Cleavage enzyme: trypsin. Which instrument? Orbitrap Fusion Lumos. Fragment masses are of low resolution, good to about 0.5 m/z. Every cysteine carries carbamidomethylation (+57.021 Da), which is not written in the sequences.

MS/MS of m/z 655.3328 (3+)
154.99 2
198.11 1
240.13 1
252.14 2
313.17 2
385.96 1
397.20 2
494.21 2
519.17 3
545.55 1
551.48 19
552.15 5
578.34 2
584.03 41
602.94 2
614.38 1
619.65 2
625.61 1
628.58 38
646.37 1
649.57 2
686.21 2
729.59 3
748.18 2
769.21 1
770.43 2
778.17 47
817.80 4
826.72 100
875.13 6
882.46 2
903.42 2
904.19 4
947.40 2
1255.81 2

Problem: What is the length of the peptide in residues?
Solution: Residue count: 20.

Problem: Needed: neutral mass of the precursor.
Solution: It comes to 1962.977 Da, via (m/z − 1.00728) × 3.

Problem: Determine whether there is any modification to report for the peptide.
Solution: No, nothing to report.

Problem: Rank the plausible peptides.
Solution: ASGPPPSDPSVSDRPVSVGR
ID confidence: 99%

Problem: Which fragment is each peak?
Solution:
770.43,y7
1255.81,y12
628.58,y12 2+
729.59,y14 2+
778.17,y15 2+
519.17,y15 3+
826.72,y16 2+
551.48,y16 3+
875.13,y17 2+
584.03,y17 3+
903.42,y18 2+
649.57,p-H2O 3+

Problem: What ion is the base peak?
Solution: The ion y16 2+ accounts for m/z 826.72: the last 16 residues (PPSDPSVSDRPVSVGR), charge 2+.

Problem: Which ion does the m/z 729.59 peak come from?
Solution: Assignment for m/z 729.59: y14 2+, i.e. the last 14 residues (SDPSVSDRPVSVGR), charge 2+.

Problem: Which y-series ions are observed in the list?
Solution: y7, y12, y14, y15, y16, y17 and y18.